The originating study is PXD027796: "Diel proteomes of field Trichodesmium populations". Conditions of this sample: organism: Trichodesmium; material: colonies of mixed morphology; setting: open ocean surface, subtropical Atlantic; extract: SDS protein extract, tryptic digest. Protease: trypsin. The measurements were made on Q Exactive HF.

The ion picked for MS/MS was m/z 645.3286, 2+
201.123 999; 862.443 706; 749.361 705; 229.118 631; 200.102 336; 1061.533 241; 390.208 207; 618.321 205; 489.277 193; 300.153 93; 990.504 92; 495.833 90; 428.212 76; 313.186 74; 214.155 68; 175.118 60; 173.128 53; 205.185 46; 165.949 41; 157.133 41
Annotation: 201.123 (a2), 862.443 (y7), 749.361 (y6), 229.118 (b2), 200.102 (int AQ), 1061.533 (y9), 390.208 (y3), 618.321 (y5), 489.277 (y4), 300.153 (b3), 990.504 (y8), 428.212 (b4), 313.186 (int IAQ), 175.118 (y1)
Best hit: DIAQLMEVSQR, probability 99%
Formula: C53H92N16O19S | Calculated mass: 1288.6445 Da | Mass error: -1.5 ppm | Cleavages seen: 8 of 10 | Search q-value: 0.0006 | Measured neutral mass: 1288.643 Da